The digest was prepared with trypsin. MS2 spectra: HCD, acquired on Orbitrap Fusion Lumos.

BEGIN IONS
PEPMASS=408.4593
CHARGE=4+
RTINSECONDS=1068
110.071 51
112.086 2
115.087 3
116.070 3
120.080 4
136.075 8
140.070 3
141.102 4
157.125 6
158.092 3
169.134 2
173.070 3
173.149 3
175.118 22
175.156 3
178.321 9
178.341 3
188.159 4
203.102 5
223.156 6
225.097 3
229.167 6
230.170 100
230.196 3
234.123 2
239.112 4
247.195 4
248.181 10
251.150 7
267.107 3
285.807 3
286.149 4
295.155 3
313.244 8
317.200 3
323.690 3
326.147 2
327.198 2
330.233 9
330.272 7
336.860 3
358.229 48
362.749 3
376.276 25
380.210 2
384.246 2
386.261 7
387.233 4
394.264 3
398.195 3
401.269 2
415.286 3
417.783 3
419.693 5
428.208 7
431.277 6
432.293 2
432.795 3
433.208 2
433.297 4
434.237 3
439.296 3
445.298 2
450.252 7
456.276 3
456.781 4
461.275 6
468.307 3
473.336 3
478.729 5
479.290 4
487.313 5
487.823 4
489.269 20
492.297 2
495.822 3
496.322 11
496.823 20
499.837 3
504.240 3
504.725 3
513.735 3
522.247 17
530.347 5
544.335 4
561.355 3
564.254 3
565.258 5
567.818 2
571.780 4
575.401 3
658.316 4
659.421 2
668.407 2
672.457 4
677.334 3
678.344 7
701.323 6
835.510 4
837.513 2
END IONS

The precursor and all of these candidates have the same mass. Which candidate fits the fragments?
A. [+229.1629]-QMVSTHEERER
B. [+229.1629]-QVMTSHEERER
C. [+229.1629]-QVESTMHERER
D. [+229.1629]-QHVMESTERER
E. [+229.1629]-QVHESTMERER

Option A: [+229.1629]-QMVSTHEERER. b and y ions matched in the spectrum: 9 for A, 6 for B, 3 for C, 3 for D and 3 for E.

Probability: 0.99
Peaks accounted for:
110.071: immonium H
112.086: immonium R-NH3
158.092: y1-NH3
175.118: y1
230.170: intact tag
285.807: y6+++
286.149: y2-H2O
295.155: y4++
326.147: internal STH
330.233: a1
358.229: b1
419.693: y6-NH3++
428.208: y6++
461.275: a2
478.729: y7++
489.269: b2
513.735: y8-NH3++
522.247: y8++
571.780: y9++
701.323: y5-NH3